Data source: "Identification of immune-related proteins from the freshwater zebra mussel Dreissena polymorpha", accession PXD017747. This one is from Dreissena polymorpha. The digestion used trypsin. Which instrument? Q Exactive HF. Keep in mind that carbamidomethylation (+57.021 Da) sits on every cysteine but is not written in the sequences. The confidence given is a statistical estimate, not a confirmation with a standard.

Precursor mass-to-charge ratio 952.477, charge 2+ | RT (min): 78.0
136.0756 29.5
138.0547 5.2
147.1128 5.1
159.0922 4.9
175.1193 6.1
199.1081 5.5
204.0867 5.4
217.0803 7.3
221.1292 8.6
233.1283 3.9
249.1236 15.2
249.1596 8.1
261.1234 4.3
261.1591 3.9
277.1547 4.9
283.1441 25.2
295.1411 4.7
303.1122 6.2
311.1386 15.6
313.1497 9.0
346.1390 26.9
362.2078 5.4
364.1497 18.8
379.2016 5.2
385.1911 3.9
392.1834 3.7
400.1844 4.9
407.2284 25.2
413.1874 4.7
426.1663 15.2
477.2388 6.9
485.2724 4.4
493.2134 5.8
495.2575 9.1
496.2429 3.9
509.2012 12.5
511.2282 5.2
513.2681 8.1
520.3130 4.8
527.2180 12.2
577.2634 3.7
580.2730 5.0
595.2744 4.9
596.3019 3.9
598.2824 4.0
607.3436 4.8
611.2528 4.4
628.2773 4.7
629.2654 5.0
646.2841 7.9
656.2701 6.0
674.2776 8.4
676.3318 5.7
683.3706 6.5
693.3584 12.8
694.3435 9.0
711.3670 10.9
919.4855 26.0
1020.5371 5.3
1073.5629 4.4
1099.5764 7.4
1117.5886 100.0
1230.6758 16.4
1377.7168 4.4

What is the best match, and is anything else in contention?
YFDTFIPTPTNSLPYK
Assignment confidence: confident

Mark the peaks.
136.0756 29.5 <immonium Y>
138.0547 5.2 <unassigned>
147.1128 5.1 <y1>
159.0922 4.9 <unassigned>
175.1193 6.1 <unassigned>
199.1081 5.5 <internal PT>
204.0867 5.4 <unassigned>
217.0803 7.3 <internal DT>
221.1292 8.6 <internal TF-CO>
233.1283 3.9 <internal PY-CO>
249.1236 15.2 <internal TF>
249.1596 8.1 <unassigned>
261.1234 4.3 <internal PY>
261.1591 3.9 <internal FI>
277.1547 4.9 <unassigned>
283.1441 25.2 <a2>
295.1411 4.7 <internal PTN-H2O>
303.1122 6.2 <unassigned>
311.1386 15.6 <b2>
313.1497 9.0 <internal PTN>
346.1390 26.9 <internal FDT-H2O>
362.2078 5.4 <internal TFI>
364.1497 18.8 <internal FDT>
379.2016 5.2 <unassigned>
385.1911 3.9 <unassigned>
392.1834 3.7 <unassigned>
400.1844 4.9 <internal PTNS>
407.2284 25.2 <y3>
413.1874 4.7 <unassigned>
426.1663 15.2 <b3>
477.2388 6.9 <unassigned>
485.2724 4.4 <unassigned>
493.2134 5.8 <unassigned>
495.2575 9.1 <unassigned>
496.2429 3.9 <unassigned>
509.2012 12.5 <b4-H2O>
511.2282 5.2 <unassigned>
513.2681 8.1 <internal PTNSL>
520.3130 4.8 <y4>
527.2180 12.2 <b4>
577.2634 3.7 <unassigned>
580.2730 5.0 <unassigned>
595.2744 4.9 <unassigned>
596.3019 3.9 <unassigned>
598.2824 4.0 <internal PTPTNS>
607.3436 4.8 <y5>
611.2528 4.4 <unassigned>
628.2773 4.7 <unassigned>
629.2654 5.0 <unassigned>
646.2841 7.9 <a5>
656.2701 6.0 <b5-H2O>
674.2776 8.4 <b5>
676.3318 5.7 <unassigned>
683.3706 6.5 <unassigned>
693.3584 12.8 <unassigned>
694.3435 9.0 <unassigned>
711.3670 10.9 <unassigned>
919.4855 26.0 <y8>
1020.5371 5.3 <y9>
1073.5629 4.4 <unassigned>
1099.5764 7.4 <y10-H2O>
1117.5886 100.0 <y10>
1230.6758 16.4 <y11>
1377.7168 4.4 <unassigned>